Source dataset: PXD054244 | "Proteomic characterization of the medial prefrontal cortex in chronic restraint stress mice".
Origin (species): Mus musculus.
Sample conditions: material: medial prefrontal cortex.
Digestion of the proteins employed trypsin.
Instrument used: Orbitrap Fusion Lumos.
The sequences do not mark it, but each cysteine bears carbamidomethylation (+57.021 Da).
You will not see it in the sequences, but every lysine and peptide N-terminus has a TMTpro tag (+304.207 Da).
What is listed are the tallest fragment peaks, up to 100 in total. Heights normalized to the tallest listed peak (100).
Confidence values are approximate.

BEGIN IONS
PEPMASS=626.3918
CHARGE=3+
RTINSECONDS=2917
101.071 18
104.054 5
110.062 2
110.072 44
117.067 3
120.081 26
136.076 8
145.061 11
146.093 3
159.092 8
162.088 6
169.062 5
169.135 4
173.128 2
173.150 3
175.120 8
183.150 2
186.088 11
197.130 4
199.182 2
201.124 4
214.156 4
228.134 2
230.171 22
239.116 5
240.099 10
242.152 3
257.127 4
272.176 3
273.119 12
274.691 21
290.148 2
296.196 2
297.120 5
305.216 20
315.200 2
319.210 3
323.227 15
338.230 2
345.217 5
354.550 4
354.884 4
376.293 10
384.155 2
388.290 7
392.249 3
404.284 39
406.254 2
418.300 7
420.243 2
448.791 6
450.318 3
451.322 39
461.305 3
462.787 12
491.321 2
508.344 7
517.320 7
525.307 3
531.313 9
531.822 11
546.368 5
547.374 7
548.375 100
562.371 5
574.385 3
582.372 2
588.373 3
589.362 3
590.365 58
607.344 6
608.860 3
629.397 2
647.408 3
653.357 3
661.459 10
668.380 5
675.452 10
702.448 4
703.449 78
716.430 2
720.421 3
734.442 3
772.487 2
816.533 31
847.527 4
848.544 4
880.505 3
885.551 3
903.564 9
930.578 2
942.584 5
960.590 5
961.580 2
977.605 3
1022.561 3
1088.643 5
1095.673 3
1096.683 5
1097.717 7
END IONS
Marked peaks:
y2	548.375
b3	703.449
b2	590.365
b1	404.284
y1	451.322
b4	816.533
y2++	274.691
whole tag	305.216
imm. Q	101.071
int. SGQ	273.119
int. SG	145.061
int. GQ	186.088
y3	661.459
a3	675.452
a1	376.293
b5	903.564
imm. W	159.092
b6	960.590
b6-H2O	942.584
a2	562.371
b7	1088.643
int. QL-CO	214.156
int. IS	201.124
int. QQ	257.127
int. QL	242.152
int. SG-CO	117.067
b5-H2O	885.551
y4-NH3	772.487
int. IS-CO	173.128
Top candidate: VWIISGQQLPK
Probability: 0.99
Calculated monoisotopic mass: 1876.1431 Da | Bonds covered: 10 of 10 | Source protein: 1-phosphatidylinositol 4,5-bisphosphate phosphodiesterase delta-1 (Plcd1, Q8R3B1) | Species: Mus musculus | Precursor neutral mass: 1876.154 Da | Order taken from the database: none